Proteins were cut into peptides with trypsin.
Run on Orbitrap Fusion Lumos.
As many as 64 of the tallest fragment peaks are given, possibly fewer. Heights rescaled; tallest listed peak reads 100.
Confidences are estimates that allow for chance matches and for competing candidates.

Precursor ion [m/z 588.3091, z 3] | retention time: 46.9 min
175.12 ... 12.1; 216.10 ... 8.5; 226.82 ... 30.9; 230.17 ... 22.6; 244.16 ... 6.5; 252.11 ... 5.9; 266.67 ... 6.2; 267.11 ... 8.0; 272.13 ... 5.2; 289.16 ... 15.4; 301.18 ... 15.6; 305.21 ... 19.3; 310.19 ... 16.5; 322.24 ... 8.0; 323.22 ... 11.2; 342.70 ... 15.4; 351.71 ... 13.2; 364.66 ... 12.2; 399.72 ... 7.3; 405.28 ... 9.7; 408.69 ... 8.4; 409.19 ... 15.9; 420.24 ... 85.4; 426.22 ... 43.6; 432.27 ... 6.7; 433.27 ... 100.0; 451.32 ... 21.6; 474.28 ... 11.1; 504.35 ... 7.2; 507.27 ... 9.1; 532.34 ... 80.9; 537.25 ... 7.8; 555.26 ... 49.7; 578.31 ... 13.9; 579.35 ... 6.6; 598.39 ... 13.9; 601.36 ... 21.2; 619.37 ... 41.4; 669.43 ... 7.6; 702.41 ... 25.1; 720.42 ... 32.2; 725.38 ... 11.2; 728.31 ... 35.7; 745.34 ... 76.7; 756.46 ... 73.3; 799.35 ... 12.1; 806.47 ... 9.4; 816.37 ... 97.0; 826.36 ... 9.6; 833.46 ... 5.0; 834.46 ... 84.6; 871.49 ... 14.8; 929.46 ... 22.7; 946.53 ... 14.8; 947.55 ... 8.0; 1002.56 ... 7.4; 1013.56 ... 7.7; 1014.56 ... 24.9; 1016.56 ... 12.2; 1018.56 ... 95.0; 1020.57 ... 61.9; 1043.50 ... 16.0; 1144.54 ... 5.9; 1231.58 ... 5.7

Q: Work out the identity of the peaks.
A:
b1	433.27
y6	816.37
b5	834.46
b2	532.34
y5	745.34
y4	555.26
y3	426.22
b3	619.37
y5-NH3	728.31
b4	720.42
b4-H2O	702.41
y7	929.46
b3-H2O	601.36
intact tag	305.21
y8	1043.50
y3-NH3	409.19
y2	289.16
y5-NH3++	364.66
y1	175.12
y6-NH3	799.35
a1	405.28
a5	806.47
int(TN)	216.10
y6++	408.69
b6	947.55
int(EH)	267.11
y4-H2O	537.25
a2	504.35
y9	1144.54
int(HN)	252.11
y10	1231.58
y2-NH3	272.13

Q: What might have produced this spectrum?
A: (tmtpro)-QVSTNLAW(kyn)EHNR
Chance of being right: 90%

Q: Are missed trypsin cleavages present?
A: No.

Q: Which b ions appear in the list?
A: b1, b2, b3, b4, b5 and b6.

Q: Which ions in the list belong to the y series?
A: y1, y2, y3, y4, y5, y6, y7, y8, y9 and y10.